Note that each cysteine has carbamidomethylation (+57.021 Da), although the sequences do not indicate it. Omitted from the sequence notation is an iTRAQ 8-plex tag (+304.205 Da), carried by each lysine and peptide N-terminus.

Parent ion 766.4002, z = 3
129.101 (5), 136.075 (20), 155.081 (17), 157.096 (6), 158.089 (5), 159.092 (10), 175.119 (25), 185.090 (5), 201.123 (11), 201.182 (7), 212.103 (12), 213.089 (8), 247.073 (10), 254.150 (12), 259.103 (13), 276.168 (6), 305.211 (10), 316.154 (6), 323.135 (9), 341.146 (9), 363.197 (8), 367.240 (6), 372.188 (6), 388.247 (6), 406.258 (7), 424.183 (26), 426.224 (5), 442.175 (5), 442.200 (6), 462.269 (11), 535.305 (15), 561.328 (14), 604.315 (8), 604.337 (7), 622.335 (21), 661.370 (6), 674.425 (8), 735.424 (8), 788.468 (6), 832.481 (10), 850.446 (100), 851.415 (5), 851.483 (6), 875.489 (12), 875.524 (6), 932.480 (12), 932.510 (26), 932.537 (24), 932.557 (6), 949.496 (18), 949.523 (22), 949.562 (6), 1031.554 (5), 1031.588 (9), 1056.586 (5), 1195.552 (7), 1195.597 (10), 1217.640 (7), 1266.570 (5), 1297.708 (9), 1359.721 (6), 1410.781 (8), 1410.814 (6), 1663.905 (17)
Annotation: y1 +R at 175.119, y2 +T at 276.168, y3 +S at 363.197, y4 +V at 462.269, y5 +V at 561.328, y6 +I at 674.425, y7 +N at 788.468, y8 +S at 875.489, y9 +G at 932.510, y10 +V at 1031.588, y12 +DA at 1217.640, b1 +T at 406.258, b2 +E at 535.305, b3 +S at 622.335, b4 +I at 735.424, b5 +D at 850.446, b6 +V at 949.523, b8 +MD at 1195.597, b3-18 at 604.315, internal VG-28 at 129.101, internal VG at 157.096, internal SI at 201.123, internal MD at 247.073, internal GSN at 259.103, internal SID at 316.154, internal GSNI at 372.188, tag ion at 305.211
Best match: TESIDVMDAVGSNIVVSTR [99%]
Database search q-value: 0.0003
Source protein: NADH-ubiquinone oxidoreductase 75 kDa subunit, mitochondrial (NDUFS1, A0ABI7ZB33)
Protein's organism: Felis catus
Precursor neutral mass: 2296.179 Da

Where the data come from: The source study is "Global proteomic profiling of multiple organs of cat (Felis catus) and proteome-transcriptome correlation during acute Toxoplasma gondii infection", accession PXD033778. Species: Felis catus. Sample details: time: 7 days post-infection. Proteins were subjected to digestion with trypsin. MS/MS acquired on TripleTOF 5600.